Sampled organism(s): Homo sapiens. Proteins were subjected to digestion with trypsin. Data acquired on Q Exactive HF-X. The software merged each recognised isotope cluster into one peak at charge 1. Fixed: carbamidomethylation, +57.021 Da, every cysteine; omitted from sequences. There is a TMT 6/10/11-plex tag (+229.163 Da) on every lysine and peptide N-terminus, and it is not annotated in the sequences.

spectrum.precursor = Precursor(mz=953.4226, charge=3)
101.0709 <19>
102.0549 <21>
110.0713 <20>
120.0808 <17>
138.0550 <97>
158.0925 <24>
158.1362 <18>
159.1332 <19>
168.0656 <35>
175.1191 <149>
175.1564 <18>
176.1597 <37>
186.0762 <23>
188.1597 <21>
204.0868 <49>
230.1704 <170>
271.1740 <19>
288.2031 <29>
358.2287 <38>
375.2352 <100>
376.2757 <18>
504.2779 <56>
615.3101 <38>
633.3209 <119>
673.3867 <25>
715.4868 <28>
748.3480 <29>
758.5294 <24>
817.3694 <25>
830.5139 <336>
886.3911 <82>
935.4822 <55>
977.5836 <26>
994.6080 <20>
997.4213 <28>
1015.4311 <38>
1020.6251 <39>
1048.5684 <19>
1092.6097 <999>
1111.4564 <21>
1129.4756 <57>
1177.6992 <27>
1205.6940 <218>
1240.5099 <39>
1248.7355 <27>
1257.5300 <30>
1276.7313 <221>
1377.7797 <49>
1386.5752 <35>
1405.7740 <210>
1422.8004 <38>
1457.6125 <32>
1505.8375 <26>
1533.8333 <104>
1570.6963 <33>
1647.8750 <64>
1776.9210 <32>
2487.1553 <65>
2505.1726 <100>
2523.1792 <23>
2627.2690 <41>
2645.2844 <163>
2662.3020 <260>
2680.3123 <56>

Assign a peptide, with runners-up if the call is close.
QKDFDIAEQNES(+79.97)S(+79.97)DEESLR (99%)

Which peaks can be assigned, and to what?
1092.6097 -> b5; 830.5139 -> b3; 1276.7313 -> b7; 1205.6940 -> b6; 1405.7740 -> b8; 230.1704 -> intact tag; 175.1191 -> y1; 633.3209 -> y5; 1533.8333 -> b9; 375.2352 -> y3; 1647.8750 -> b10; 504.2779 -> y4; 1377.7797 -> a8; 358.2287 -> b1; 615.3101 -> y5-H2O; 1776.9210 -> b11; 748.3480 -> y6; 288.2031 -> y2; 715.4868 -> b2; 1248.7355 -> a7; 1177.6992 -> a6; 1505.8375 -> a9; 977.5836 -> b4; 817.3694 -> y7-H3PO4; 158.0925 -> y1-NH3; 102.0549 -> immonium E; 101.0709 -> immonium Q; 271.1740 -> y2-NH3; 120.0808 -> immonium F

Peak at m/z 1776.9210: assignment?
That peak, m/z 1776.9210, is b11: the first 11 residues (QKDFDIAEQNE), charge 1+.

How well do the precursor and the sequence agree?
Against the calculated m/z of 953.4227, the error is -0.1 ppm.

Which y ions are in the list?
y1, y2, y3, y4, y5 and y6.